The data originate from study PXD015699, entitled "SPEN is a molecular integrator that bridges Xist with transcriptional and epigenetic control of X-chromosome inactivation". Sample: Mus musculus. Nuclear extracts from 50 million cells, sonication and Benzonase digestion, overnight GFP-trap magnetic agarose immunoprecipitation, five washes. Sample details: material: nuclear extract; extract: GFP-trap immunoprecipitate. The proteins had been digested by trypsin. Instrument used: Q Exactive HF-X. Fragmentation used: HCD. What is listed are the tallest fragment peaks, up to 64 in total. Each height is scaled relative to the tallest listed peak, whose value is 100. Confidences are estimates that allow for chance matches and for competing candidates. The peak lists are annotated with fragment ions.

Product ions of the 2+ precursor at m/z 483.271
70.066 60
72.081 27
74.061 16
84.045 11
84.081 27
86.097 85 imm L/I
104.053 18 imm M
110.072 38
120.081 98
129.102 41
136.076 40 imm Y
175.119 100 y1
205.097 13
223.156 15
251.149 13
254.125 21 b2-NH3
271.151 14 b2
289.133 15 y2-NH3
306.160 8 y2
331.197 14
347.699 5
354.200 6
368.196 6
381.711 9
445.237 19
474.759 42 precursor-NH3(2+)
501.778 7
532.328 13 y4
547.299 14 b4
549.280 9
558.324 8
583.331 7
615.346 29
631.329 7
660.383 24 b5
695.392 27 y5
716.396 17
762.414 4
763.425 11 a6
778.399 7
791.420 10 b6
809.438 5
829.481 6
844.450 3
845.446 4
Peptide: NRYIIMR (0.99)
Mods: none
Share of listed intensity explained: 45%
Backbone bonds with an ion: 5 of 6
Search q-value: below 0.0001
Source protein: DNA replication licensing factor MCM5 (Mcm5, P49718)
Residues: 584-590
Species: Mus musculus
Residues the ladder does not order: N1-R2